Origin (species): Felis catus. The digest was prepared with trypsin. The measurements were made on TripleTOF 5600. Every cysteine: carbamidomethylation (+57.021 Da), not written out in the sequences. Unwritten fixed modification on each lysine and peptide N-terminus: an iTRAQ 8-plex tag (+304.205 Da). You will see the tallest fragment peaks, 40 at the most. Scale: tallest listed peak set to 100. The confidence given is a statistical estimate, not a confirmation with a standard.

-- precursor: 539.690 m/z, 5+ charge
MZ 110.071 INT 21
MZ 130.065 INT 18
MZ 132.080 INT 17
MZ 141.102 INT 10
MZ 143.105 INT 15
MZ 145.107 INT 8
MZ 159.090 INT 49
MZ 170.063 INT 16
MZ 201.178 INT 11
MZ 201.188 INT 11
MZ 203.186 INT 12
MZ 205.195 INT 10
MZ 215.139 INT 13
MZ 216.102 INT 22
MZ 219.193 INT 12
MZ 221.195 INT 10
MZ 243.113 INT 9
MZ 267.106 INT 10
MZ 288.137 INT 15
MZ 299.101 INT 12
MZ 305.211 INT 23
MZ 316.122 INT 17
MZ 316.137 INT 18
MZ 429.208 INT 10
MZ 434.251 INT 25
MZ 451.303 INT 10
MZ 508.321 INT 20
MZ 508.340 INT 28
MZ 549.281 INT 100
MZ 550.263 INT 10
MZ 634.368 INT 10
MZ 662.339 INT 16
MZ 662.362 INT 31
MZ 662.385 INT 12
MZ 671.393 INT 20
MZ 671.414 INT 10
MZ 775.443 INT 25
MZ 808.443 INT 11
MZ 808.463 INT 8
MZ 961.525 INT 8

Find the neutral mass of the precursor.
Mass (neutral) 2693.414 Da, computed as (m/z − 1.00728) × 5.

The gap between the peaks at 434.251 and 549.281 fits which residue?
The difference is 115.030, which corresponds to aspartate (D), residue mass 115.027.

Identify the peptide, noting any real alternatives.
EDLIWELLNQAQEHYGK
Assignment confidence: 0.99

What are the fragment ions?
110.071 -> Imm-H; 159.090 -> Imm-W; 267.106 -> int. EH; 305.211 -> whole tag; 429.208 -> int. IWE; 434.251 -> b1; 508.340 -> y2; 549.281 -> b2; 634.368 -> a3; 662.362 -> b3; 671.393 -> y3; 775.443 -> b4; 808.463 -> y4; 961.525 -> b5

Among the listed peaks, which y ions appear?
y2, y3 and y4.